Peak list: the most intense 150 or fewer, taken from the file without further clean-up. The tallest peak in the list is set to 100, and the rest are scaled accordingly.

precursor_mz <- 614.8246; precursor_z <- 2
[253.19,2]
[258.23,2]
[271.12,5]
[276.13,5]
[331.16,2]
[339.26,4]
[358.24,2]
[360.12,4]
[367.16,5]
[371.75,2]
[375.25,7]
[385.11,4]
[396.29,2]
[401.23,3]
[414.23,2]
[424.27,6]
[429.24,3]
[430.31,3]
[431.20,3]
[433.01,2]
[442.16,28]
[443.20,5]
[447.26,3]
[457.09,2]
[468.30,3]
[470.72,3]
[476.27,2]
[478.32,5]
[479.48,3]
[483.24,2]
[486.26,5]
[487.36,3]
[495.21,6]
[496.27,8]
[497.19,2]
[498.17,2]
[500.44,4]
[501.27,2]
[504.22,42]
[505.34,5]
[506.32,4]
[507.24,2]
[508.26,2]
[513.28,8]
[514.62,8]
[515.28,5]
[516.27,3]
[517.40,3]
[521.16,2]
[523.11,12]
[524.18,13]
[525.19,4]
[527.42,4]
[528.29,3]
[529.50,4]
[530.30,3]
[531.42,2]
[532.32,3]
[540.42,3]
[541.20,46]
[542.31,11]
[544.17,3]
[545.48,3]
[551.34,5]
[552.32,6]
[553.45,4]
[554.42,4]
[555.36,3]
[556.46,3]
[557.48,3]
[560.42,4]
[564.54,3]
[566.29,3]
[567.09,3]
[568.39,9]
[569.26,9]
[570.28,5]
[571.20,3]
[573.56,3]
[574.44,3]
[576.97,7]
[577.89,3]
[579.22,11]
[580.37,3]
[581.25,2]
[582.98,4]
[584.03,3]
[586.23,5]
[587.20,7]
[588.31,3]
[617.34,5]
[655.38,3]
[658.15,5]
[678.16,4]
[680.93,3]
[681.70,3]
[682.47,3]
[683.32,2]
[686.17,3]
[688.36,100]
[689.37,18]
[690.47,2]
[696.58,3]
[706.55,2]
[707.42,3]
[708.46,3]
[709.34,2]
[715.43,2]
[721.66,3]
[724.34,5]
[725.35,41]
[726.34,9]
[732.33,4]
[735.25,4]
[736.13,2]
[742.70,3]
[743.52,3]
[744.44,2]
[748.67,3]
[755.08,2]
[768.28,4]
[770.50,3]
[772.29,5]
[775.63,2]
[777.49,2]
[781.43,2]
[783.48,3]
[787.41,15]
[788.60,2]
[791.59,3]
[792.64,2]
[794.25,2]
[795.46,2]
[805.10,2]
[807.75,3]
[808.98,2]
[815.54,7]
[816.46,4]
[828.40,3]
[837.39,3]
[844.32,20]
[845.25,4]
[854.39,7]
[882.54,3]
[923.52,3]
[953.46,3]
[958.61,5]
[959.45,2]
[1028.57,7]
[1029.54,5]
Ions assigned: 271.12 [b2], 276.13 [y2], 367.16 [b3-H2O], 375.25 [y3], 385.11 [b3], 442.16 [b4], 443.20 [b4 M+1], 504.22 [y4], 505.34 [y4 M+1], 523.11 [b5-H2O], 524.18 [b5-NH3], 525.19 [b5-NH3 M+1], 541.20 [b5], 542.31 [b5 M+1], 617.34 [y5], 688.36 [y6], 689.37 [y6 M+1], 725.35 [b7], 726.34 [b7 M+1], 787.41 [y7], 788.60 [y7 M+1], 837.39 [b8-NH3], 844.32 [y8], 845.25 [y8 M+1], 854.39 [b8], 953.46 [b9]
Suggested sequence: (fo)-ELNGVAIEVEK
Estimated confidence: 90%
Also possible: none close
Mods: formylation on the N-terminus
Chemical formula: C53H89N13O20
Calculated mass: 1227.6347 Da
Mass error: -0.0 ppm
Share of listed intensity explained: 49%
Cleavages seen: 8 of 10
Observed mass: 1227.635 Da

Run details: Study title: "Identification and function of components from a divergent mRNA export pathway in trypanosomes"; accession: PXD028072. The sample is from Trypanosoma cruzi Dm28c. Recorded for this sample: strain: Dm28c; treatment: pull-down bait TcSub2. The peptides come from proteins digested with trypsin. For these measurements the instrument was LTQ Orbitrap XL ETD. The fragment scans are low resolution (about ±0.5 m/z).